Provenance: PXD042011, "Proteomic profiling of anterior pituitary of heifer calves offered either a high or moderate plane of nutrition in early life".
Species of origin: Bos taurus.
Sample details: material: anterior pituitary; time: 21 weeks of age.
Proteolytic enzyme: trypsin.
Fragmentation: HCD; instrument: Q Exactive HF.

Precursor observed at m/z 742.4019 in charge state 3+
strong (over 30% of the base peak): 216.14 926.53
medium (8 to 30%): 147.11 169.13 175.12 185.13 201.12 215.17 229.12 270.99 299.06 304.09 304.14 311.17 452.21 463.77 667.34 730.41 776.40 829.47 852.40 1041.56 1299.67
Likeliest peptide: LAQAHPTGPPTLDPVNDLQLK (prob. 90%)
Formula: C99H161N27O31
Precursor mass error: -0.6 ppm
Share of listed intensity explained: 42%
Protein match: SKI2 subunit of superkiller complex (SKIC2, A0ABI0P467)
Protein positions: 971-991
Organism: Bos taurus
Measured neutral mass: 2224.184 Da
Assignments: y8 = 926.53 | y6 = 730.41 | y9 = 1041.56 | y7 = 829.47 | b8 = 776.40 | b13 = 1299.67 | y8(2+) = 463.77 | b2 = 185.13 | y1 = 147.11 | int PVNDLQ = 667.34